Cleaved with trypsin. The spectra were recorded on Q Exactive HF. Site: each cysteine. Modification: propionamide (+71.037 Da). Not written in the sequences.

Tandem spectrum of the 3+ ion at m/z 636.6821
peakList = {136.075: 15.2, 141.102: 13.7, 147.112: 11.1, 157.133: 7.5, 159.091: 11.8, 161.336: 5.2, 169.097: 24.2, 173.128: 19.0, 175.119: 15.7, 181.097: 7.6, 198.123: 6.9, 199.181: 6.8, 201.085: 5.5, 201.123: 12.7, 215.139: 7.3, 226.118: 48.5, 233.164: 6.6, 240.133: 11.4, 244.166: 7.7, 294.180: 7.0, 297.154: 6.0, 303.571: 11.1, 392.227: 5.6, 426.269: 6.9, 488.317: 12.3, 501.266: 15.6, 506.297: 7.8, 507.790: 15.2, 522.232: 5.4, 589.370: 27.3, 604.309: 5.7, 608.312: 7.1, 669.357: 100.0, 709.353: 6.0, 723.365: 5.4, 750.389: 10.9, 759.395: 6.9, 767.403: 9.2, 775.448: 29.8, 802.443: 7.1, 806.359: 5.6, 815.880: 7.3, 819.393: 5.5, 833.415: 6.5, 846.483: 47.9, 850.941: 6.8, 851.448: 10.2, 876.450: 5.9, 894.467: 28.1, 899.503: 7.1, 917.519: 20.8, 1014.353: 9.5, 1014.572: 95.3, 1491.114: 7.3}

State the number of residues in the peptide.
Length: 18 residues.

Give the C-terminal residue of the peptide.
Arginine [R].

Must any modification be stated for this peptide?
No, none.

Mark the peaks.
141.102 internal AP-CO, 159.091 immonium W, 169.097 internal AP, 173.128 internal IS-CO, 175.119 y1, 198.123 internal PQ-CO, 201.085 internal AE, 201.123 internal IS, 215.139 internal TL, 226.118 internal PQ, 240.133 internal APA, 297.154 internal APQ, 488.317 y4, 501.266 b5, 507.790 y9^2+, 589.370 y5, 669.357 b7, 767.403 b15^2+, 775.448 y6, 846.483 y7, 876.450 b9-H2O, 894.467 b9, 899.503 y8-H2O, 917.519 y8, 1014.572 y9

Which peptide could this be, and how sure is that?
- KTAEAPAPQPAAWTLISR, confident, 99%